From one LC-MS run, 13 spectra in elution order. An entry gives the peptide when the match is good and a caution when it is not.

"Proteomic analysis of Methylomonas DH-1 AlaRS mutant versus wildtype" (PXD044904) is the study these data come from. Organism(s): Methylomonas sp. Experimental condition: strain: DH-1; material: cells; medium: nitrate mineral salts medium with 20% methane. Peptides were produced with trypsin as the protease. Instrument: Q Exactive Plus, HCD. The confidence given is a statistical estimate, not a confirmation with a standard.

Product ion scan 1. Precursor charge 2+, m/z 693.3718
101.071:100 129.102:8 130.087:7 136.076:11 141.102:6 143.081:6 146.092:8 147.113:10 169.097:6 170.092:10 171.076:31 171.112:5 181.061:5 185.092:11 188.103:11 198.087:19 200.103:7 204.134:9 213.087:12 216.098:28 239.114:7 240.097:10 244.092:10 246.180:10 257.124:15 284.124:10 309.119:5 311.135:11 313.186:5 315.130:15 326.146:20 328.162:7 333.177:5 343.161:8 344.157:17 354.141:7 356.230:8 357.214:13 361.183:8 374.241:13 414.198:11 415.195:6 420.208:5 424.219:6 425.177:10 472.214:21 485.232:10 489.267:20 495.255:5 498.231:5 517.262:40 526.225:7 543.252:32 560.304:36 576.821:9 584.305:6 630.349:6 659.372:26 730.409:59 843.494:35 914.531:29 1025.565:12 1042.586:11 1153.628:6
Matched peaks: y1 +K 147.113 | y2 +V 246.180 | y3 +Q 374.241 | y4 +D 489.267 | y5 +A 560.304 | y6 +V 659.372 | y7 +A 730.409 | y8 +I 843.494 | y9 +A 914.531 | y10 +Q 1042.586 | b2 +[Carbamidomethyl]-AS 216.098 | b3 +Q 344.157 | b4 +Q 472.214 | b5 +A 543.252 | y1-H2O 129.102 | y1-NH3 130.087 | y3-H2O 356.230 | y3-NH3 357.214 | y10-NH3 1025.565 | y11-NH3 1153.628 | y11-H2O^2 576.821 | b2-H2O 198.087 | b3-H2O 326.146 | b5-NH3 526.225 | a1 101.071 | a2 188.103 | internal AV 171.112 | internal QA 200.103 | internal DQ 244.092 | internal QQ 257.124 | internal QAI 313.186 | internal ADQ 315.130 | internal QQA 328.162 | internal DQV 343.161 | internal VADQ 414.198 | internal SQQA 415.195
Potential peptides:
- [Carbamidomethyl]-ASQQAIAVADQVK (prob. 70%)

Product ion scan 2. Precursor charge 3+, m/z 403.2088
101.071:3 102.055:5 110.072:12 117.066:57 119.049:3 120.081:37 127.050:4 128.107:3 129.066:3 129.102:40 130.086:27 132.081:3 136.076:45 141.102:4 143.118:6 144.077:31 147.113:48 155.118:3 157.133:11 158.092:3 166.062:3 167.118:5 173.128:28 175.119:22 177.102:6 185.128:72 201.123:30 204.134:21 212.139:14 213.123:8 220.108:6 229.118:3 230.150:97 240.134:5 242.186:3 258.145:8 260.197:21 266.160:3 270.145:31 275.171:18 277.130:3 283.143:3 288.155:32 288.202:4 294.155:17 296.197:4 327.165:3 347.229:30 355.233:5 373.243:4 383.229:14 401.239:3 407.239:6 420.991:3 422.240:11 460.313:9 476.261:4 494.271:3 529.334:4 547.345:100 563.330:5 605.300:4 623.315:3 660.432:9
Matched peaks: y1 +K 147.113 | y2 +G 204.134 | y3 +A 275.171 | y4 +F 422.240 | b2 +[Carbamidomethyl]-VH 294.155 | b3 +L 407.239 | b4 +S 494.271 | b5 +E 623.315 | y1-NH3 130.086 | y3-NH3 258.145 | b4-H2O 476.261 | b5-H2O 605.300 | a1 129.102 | a2 266.160 | imm E 102.055 | imm H 110.072 | imm F 120.081 | imm Y 136.076
Potential peptides:
- [Carbamidomethyl]-VHLSEYFAGK (prob. 45%)
- VH[Carbamidomethyl]LSEYFAGK (prob. 30%)

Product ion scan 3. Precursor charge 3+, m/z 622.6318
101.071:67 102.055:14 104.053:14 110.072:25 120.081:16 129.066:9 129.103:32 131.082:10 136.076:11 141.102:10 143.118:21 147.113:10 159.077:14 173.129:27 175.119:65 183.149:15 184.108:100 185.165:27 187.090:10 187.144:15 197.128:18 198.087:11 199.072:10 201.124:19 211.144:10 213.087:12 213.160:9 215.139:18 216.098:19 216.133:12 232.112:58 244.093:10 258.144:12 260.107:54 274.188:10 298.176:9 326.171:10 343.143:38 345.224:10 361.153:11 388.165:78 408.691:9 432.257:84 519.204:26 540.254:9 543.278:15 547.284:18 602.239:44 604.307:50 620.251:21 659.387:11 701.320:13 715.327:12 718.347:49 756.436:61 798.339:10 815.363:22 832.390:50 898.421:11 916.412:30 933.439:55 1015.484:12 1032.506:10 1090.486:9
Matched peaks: y1 +R 175.119 | y2 +V 274.188 | y3 +A 345.224 | y4 +S 432.257 | y5 +D 547.284 | y6 +G 604.307 | y7 +N 718.347 | y8 +N 832.390 | y10 +VT 1032.506 | b1 +[Carbamidomethyl]-A 129.066 | b2 +M 260.107 | b3 +Q 388.165 | b4 +M 519.204 | b5 +T 620.251 | y7-NH3 701.320 | y8-NH3 815.363 | y10-NH3 1015.484 | b5-H2O 602.239 | b6-H2O 715.327 | a1 101.071 | a2 232.112 | internal SA-CO 131.082 | internal SA 159.077 | internal TV-CO 173.129 | internal TL-CO 187.144 | internal TL-H2O 197.128 | internal TN-H2O 198.087 | internal TV 201.124 | internal TL 215.139 | internal TN 216.098 | internal SAV 258.144 | internal QMT-H2O 343.143 | internal QMT 361.153 | imm M 104.053
Potential peptides:
- [Carbamidomethyl]-AMQMTLTVTNNGDSAVR (prob. 90%)
Mass error: -1.9 ppm; Matched intensity: 62%

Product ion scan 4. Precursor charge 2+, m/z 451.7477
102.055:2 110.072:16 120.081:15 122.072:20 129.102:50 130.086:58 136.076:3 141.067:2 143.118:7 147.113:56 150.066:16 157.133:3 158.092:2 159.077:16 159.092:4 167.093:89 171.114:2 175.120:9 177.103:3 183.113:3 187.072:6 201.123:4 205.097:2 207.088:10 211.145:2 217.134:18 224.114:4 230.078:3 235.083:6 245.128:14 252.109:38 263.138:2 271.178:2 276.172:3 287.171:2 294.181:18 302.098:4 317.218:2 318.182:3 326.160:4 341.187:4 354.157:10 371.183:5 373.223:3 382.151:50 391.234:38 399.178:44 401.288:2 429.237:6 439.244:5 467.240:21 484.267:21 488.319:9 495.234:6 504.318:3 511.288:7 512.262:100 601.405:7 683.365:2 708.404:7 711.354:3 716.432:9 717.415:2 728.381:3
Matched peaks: y1 +K 147.113 | y2 +F 294.181 | y3 +P 391.234 | y4 +L 504.318 | y6 +GF 708.404 | b2 +[Carbamidomethyl]-HG 252.109 | b3 +F 399.178 | b4 +L 512.262 | y1-H2O 129.102 | y1-NH3 130.086 | y2-H2O 276.172 | y3-H2O 373.223 | a1 167.093 | a2 224.114 | a3 371.183 | a4 484.267 | internal GF-CO 177.103 | internal GF 205.097 | internal LP 211.145 | internal PF-CO 217.134 | internal PF 245.128 | internal GFL 318.182 | imm H 110.072 | imm F 120.081
Potential peptides:
- [Carbamidomethyl]-HGFLPFK (prob. 80%)
- H[Carbamidomethyl]GFLPFK (prob. 10%)

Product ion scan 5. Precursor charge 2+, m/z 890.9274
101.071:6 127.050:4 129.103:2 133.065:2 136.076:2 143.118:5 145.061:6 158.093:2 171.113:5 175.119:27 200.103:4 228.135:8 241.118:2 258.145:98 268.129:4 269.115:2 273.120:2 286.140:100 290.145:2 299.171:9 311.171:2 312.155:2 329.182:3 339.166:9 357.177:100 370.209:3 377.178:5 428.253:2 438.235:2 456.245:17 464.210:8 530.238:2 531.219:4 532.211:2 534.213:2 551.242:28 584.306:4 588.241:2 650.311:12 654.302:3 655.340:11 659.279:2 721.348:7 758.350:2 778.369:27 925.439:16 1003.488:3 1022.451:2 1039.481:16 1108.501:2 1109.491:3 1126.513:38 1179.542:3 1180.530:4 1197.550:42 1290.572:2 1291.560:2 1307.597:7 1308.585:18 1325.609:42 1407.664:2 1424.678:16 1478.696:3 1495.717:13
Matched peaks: y1 +R 175.119 | y2 +D 290.145 | y3 +S 377.178 | y4 +S 464.210 | y5 +S 551.242 | y6 +V 650.311 | y7 +A 721.348 | y8 +G 778.369 | y9 +F 925.439 | y10 +N 1039.481 | y11 +S 1126.513 | y12 +A 1197.550 | y13 +Q 1325.609 | y14 +V 1424.678 | y15 +A 1495.717 | b2 +[Carbamidomethyl]-DL 286.140 | b3 +A 357.177 | b4 +V 456.245 | b5 +Q 584.306 | b6 +A 655.340 | b9 +SNF 1003.488 | y1-NH3 158.093 | y2-NH3 273.120 | y5-NH3 534.213 | y10-NH3 1022.451 | y11-H2O 1108.501 | y11-NH3 1109.491 | y12-H2O 1179.542 | y12-NH3 1180.530 | y13-H2O 1307.597 | y13-NH3 1308.585 | y13-H2O^2 654.302 | y15-NH3 1478.696 | b2-H2O 268.129 | b3-H2O 339.166 | b4-H2O 438.235 | a1 145.061 | a2 258.145 | a3 329.182 | a4 428.253 | internal AV-CO 143.118 | internal AV 171.113 | internal QA 200.103 | internal VQ 228.135 | internal AVQ 299.171 | internal AVQA 370.209 | imm Q 101.071
Potential peptides:
- [Carbamidomethyl]-DLAVQASNFGAVSSSDR (prob. 55%)
- D[Carbamidomethyl]LAVQASNFGAVSSSDR (prob. 10%)

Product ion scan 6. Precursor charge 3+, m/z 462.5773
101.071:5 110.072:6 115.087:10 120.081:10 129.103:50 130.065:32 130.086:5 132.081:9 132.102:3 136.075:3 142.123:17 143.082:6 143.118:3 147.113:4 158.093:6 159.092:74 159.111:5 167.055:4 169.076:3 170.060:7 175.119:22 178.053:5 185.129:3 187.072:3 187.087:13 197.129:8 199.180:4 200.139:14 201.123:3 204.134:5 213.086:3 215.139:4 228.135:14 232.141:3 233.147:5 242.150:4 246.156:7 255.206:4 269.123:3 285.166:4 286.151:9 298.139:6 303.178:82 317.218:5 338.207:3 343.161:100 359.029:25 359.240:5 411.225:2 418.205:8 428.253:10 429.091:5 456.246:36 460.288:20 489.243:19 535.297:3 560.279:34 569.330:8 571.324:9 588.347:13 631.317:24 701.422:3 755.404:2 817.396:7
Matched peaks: y1 +R 175.119 | y2 +Q 303.178 | y3 +D 418.205 | y4 +A 489.243 | y5 +A 560.279 | y6 +A 631.317 | y7 +W 817.396 | b2 +[Carbamidomethyl]-VA 228.135 | b3 +D 343.161 | b4 +L 456.246 | b5 +I 569.330 | b6 +W 755.404 | y1-NH3 158.093 | y2-H2O 285.166 | y2-NH3 286.151 | a1 129.103 | a2 200.139 | a4 428.253 | internal AA-CO 115.087 | internal AA 143.082 | internal AD 187.072 | imm Q 101.071 | imm W 159.092
Potential peptides:
- [Carbamidomethyl]-VADLIWAAADQR (prob. 75%)

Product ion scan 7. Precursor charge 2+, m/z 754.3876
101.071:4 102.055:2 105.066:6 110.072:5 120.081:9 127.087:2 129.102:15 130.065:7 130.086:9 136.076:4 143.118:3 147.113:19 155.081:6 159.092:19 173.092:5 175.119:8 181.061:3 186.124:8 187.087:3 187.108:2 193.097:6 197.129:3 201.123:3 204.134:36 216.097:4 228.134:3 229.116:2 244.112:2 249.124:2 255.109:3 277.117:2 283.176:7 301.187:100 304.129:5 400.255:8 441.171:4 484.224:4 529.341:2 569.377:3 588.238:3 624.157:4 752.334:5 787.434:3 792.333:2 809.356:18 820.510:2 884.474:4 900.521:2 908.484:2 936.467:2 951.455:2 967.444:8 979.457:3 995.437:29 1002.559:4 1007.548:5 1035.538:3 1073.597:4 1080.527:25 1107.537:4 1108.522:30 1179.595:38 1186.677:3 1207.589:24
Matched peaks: y1 +K 147.113 | y2 +G 204.134 | y3 +P 301.187 | y4 +V 400.255 | b5 752.334 | b6 +G 809.356 | b7 +W 995.437 | b8 +I 1108.522 | b9 +V 1207.589 | y1-H2O 129.102 | y1-NH3 130.086 | y2-H2O 186.124 | y2-NH3 187.108 | y3-H2O 283.176 | b3-NH3 441.171 | b4-NH3 588.238 | b6-NH3 792.333 | a7 967.444 | a8 1080.527 | a9 1179.595 | internal PG-CO 127.087 | internal PG 155.081 | internal VP 197.129 | internal EF-CO 249.124 | internal EF 277.117 | imm E 102.055 | imm F 120.081 | imm W 159.092
Potential peptides:
- [Carbamidomethyl]-DREFFGWIVPGK (prob. 35%)
- DRE[Carbamidomethyl]FFGWIVPGK (prob. 30%)

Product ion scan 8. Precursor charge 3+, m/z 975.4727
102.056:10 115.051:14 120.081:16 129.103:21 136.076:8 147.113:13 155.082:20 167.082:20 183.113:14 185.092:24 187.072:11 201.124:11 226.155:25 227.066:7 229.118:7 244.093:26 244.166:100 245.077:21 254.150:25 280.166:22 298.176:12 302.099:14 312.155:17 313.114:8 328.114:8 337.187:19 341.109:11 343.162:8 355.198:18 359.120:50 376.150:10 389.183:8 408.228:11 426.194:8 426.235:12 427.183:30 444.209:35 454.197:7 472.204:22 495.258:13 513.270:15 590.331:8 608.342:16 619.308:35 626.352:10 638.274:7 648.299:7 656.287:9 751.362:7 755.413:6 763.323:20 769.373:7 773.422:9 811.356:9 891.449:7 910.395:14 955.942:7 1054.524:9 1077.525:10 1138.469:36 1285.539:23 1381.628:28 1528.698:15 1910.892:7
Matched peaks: y1 +K 147.113 | y2 +P 244.166 | y5 +PYD 619.308 | y8 +SGK 891.449 | y9 +Y 1054.524 | y12 +PDD 1381.628 | y13 +F 1528.698 | y20^2 1077.525 | b2 +GG 115.051 | b3 +E 244.093 | b4 +D 359.120 | b5 +L 472.204 | b7 +PS 656.287 | b8 +I 769.373 | y1-H2O 129.103 | y2-H2O 226.155 | b4-H2O 341.109 | b5-H2O 454.197 | b7-H2O 638.274 | b8-H2O 751.362 | a5 444.209 | internal PGV 254.150 | internal LPS-H2O 280.166 | internal LPS 298.176 | internal GED 302.099 | internal PDD 328.114 | internal SIPG 355.198 | internal PYD 376.150 | internal PGVTA 426.235 | internal PGVTAS 513.270 | imm E 102.056 | imm F 120.081 | imm Y 136.076
Potential peptides:
- GGEDLPSIPGVTASIFPDDYSGKPYDPK isolated at M+2 (prob. 90%)
Matched intensity: 59%; Protein match: Copper oxidase (A1356_13240, A0A177NNE0)

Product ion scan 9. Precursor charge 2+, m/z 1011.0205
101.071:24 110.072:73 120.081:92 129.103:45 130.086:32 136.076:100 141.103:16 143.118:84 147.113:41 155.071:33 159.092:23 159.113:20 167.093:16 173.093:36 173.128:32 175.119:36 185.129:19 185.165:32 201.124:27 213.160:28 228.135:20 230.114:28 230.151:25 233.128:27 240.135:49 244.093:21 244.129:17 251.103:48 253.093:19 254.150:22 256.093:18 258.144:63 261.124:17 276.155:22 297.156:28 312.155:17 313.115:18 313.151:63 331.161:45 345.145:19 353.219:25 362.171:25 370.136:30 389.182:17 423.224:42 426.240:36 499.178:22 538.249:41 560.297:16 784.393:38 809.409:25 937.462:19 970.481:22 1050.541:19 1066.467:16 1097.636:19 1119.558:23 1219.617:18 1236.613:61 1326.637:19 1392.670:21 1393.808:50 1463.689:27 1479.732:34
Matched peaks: y1 +K 147.113 | y2 +E 276.155 | y3 +F 423.224 | y4 +D 538.249 | y6 +FV 784.393 | y8 +SV 970.481 | y11 +DQL 1326.637 | y12 +H 1463.689 | b2 +TA 173.093 | b3 +A 244.129 | b4 +S 331.161 | b8 809.409 | b9 +Q 937.462 | b10 +L 1050.541 | y1-H2O 129.103 | y1-NH3 130.086 | y2-H2O 258.144 | b4-H2O 313.151 | b5-H2O 426.240 | b11-H2O 1119.558 | b11-H2O^2 560.297 | b12-NH3 1219.617 | internal SI-CO 173.128 | internal SI 201.124 | internal AAS 230.114 | internal DQ 244.093 | internal HD 253.093 | internal FVD 362.171 | imm Q 101.071 | imm H 110.072 | imm F 120.081
Potential peptides:
- TAASILHDQLSVFVDFEK isolated at M+1 (prob. 99%)
Matched intensity: 51%; Protein match: DNA-directed RNA polymerase subunit alpha (rpoA, A0A291INK6)

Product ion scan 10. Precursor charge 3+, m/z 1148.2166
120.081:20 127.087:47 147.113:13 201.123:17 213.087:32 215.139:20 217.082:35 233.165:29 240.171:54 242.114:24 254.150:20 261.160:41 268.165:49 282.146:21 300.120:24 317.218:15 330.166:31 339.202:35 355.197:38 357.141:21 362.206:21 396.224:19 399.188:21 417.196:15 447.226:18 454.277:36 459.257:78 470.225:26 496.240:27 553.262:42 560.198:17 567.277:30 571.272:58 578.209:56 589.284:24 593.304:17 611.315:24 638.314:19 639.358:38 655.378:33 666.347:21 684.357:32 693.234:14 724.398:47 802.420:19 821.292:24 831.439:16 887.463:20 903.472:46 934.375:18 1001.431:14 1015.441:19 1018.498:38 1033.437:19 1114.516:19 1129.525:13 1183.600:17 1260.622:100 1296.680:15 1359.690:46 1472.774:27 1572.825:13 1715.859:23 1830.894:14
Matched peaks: y1 +K 147.113 | y3 +AV 317.218 | y4 +H 454.277 | y6 +GQ 639.358 | y7 +Y 802.420 | y8 +T 903.472 | y9 +D 1018.498 | y11 +IE 1260.622 | y12 +V 1359.690 | y13 +L 1472.774 | y16 +GGE 1715.859 | y17 +D 1830.894 | b2 +TD 217.082 | b3 +L 330.166 | b4 +S 417.196 | b6 +AT 589.284 | y10-H2O 1129.525 | b4-H2O 399.188 | b5-H2O 470.225 | b6-H2O 571.272 | b7-H2O 684.357 | internal PDS 300.120 | internal TIF 362.206 | internal FLAD 447.226 | internal PDSYD 578.209 | imm F 120.081
Potential peptides:
- TDLSATIFLADPDSYDGGELVIEDTYGQHAVK isolated at M+2 (prob. 99%)
Matched intensity: 44%; Protein match: PKHD-type hydroxylase (A1356_06715, A0A291IFH3)

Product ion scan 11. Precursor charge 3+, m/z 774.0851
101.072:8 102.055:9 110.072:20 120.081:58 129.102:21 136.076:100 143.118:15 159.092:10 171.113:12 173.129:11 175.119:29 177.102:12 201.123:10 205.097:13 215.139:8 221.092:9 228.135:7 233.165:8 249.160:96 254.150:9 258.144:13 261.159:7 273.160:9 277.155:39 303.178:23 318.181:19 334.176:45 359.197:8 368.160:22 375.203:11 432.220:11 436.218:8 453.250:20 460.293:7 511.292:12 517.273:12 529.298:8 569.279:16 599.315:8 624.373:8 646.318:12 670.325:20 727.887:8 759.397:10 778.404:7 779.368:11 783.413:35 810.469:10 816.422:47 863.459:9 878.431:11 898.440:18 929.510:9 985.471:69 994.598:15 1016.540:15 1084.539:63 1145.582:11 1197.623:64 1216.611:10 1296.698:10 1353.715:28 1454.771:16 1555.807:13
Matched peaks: y1 +R 175.119 | y2 +Q 303.178 | y3 +E 432.220 | y4 +H 569.279 | y5 +T 670.325 | y6 +L 783.413 | y7 +D 898.440 | y8 +S 985.471 | y9 +V 1084.539 | y10 +I 1197.623 | y10^2 599.315 | y11 +V 1296.698 | y12 +G 1353.715 | y13 +T 1454.771 | y13^2 727.887 | y14 +T 1555.807 | y14^2 778.404 | y16^2 +GL 863.459 | b2 +LY 277.155 | b3 +G 334.176 | a2 249.160 | internal LG-CO 143.118 | internal LG 171.113 | internal GF-CO 177.102 | internal GF 205.097 | internal LT 215.139 | internal YG 221.092 | internal FL-CO 233.165 | internal TGV 258.144 | internal FL 261.159 | internal GFL 318.181 | internal YGF 368.160 | internal GFLG 375.203 | imm Q 101.072 | imm E 102.055 | imm H 110.072 | imm F 120.081 | imm Y 136.076
Potential peptides:
- LYGFLGLTTGVIVSDLTHEQR isolated at M+1 (prob. 99%)
Matched intensity: 75%

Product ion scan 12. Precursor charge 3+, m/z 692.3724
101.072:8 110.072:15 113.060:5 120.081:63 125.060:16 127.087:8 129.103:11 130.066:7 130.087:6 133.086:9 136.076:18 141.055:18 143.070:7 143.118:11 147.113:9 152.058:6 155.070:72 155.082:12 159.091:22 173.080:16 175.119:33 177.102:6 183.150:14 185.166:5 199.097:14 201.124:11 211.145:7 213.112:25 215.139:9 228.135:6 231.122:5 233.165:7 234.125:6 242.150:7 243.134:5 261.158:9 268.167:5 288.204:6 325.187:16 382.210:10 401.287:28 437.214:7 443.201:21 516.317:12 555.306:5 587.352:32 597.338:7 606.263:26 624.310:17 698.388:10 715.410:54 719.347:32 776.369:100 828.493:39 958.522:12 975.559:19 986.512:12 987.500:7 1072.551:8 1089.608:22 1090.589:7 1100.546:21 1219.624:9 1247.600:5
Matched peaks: y1 +R 175.119 | y2 +L 288.204 | y3 +L 401.287 | y4 +D 516.317 | y5 +A 587.352 | y6 +Q 715.410 | y7 +L 828.493 | y8 +F 975.559 | y9 +N 1089.608 | b3 +[Carbamidomethyl]-RND 443.201 | b4 +Y 606.263 | b5 +L 719.347 | b6 +G 776.369 | b7^2 +P 437.214 | b8 +L 986.512 | b9 +N 1100.546 | b10^2 +F 624.310 | y6-NH3 698.388 | a9 1072.551 | internal GP-CO 127.087 | internal GP 155.082 | internal PL-CO 183.150 | internal PL 211.145 | internal LN 228.135 | internal FL-CO 233.165 | internal LQ 242.150 | internal FL 261.158 | internal LGP 268.167 | internal PLN 325.187 | internal GPLN 382.210 | imm Q 101.072 | imm F 120.081 | imm Y 136.076
Potential peptides:
- [Carbamidomethyl]-RNDYLGPLNFLQADLLR (prob. 50%)
- RND[Carbamidomethyl]YLGPLNFLQADLLR (prob. 10%)

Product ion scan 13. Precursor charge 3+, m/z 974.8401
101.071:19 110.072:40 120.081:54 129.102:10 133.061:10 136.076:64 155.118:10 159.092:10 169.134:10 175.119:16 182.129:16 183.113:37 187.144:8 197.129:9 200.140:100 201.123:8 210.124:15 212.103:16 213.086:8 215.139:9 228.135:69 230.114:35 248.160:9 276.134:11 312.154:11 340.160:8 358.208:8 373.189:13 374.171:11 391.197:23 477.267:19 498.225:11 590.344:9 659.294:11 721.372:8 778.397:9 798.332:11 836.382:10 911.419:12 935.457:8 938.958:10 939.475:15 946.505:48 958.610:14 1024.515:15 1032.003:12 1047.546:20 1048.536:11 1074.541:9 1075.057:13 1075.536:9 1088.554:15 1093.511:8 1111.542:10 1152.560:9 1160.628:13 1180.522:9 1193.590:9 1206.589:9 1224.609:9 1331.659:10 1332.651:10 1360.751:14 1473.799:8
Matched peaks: y2 +TK 248.160 | y4 +TQ 477.267 | y5 +L 590.344 | y9 946.505 | y10 +T 1047.546 | y11 +L 1160.628 | y13 +SI 1360.751 | b2 +QV 228.135 | b3 +Y 391.197 | y1-H2O 129.102 | y3-H2O 358.208 | b2-H2O 210.124 | b3-H2O 373.189 | b3-NH3 374.171 | b10-H2O 1180.522 | b11-H2O^2 659.294 | a1 101.071 | a2 200.140 | internal PV-CO 169.134 | internal LS-H2O 183.113 | internal LT-CO 187.144 | internal PV 197.129 | internal LS 201.123 | internal TQ-H2O 212.103 | internal LT 215.139 | internal TQ 230.114 | internal PVD 312.154 | imm H 110.072 | imm F 120.081 | imm Y 136.076
Potential peptides:
- QVYFPVDADYHLLSILTPAGMLTQTK isolated at M+1 (prob. 90%)
Matched intensity: 67%; Protein match: Type I-F CRISPR-associated protein Csy1 (A1355_18105, A0A177PE47)